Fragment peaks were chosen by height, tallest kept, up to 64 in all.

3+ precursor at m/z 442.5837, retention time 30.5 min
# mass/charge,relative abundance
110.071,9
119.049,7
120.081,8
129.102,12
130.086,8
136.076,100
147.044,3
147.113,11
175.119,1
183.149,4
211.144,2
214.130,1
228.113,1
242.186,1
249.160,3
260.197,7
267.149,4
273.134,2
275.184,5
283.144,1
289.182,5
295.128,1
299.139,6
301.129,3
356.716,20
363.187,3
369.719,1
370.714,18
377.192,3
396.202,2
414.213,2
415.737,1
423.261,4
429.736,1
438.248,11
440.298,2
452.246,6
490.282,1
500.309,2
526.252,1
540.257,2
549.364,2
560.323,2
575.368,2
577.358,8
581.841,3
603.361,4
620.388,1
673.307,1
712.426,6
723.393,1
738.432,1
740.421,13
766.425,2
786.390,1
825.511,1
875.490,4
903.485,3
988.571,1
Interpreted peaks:
110.07	immonium H
129.10	y1-H2O
130.09	y1-NH3
136.08	immonium Y
147.11	y1
214.13	int(GR)
242.19	y2-H2O
260.20	y2
273.13	int(HY-CO)
299.14	a2
301.13	int(HY)
377.19	int(YGR)
414.21	int(LHY)
423.26	y3
440.30	int(GRIL)
452.25	b7^2
490.28	int(YGRI)
500.31	y8^2
540.26	b4
560.32	y4
581.84	y9^2
738.43	a6
766.43	b6
875.49	a7
903.49	b7
Hits: {"YYGRILHYLK": "99%"}
Calculated monoisotopic mass: 1324.7292 Da | Backbone bonds with an ion: 7 of 9 | Measured neutral mass: 1324.729 Da | Residues whose order the peaks leave open: G3-R4

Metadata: Sample details: run type: standard. MS2 fragmentation method: HCD. These are synthetic peptides, not a digest.